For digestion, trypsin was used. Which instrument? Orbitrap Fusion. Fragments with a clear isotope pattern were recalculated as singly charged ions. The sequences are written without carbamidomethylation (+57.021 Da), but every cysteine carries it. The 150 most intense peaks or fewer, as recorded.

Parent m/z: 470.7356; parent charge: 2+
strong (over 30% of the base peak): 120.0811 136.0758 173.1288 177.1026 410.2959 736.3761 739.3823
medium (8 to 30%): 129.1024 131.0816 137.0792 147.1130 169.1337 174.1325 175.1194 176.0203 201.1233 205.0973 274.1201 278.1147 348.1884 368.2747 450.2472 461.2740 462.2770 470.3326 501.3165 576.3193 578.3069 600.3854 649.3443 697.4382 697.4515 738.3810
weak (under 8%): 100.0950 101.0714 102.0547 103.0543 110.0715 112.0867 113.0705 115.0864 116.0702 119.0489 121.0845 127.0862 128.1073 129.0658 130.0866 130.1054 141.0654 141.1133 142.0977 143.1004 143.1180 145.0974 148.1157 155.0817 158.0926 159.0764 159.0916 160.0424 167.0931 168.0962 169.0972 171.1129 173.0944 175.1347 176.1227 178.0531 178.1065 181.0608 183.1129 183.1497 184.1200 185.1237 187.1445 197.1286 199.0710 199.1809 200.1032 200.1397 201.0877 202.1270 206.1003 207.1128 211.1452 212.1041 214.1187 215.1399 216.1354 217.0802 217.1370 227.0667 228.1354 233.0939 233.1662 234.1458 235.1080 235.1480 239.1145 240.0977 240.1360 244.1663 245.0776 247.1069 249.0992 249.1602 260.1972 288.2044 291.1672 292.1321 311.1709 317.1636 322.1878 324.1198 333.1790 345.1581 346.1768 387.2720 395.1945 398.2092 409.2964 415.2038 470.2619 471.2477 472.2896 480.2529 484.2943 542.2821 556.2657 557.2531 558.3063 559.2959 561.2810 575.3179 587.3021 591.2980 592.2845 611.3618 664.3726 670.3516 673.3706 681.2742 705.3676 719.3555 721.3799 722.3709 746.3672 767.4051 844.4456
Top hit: GFSAQQFR
How sure: almost certain
Mods: none | Molecular formula: C42H61N13O12 | Explained intensity: 29% | Backbone bonds with an ion: 6 of 7 | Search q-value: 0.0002 | Order not shown by the fragments: G1-F2
Labelled peaks:
101.07,immonium Q
112.09,immonium R-NH3
120.08,immonium F
121.08,immonium F 13C
158.09,y1-NH3
175.12,y1
176.12,y1 13C
177.10,a2
178.11,a2 13C
205.10,b2
206.10,b2 13C
274.12,b3-H2O
292.13,b3
322.19,y2
345.16,b4-H2O
450.25,y3
561.28,y4-NH3
578.31,y4
649.34,y5
719.36,y6-NH3
736.38,y6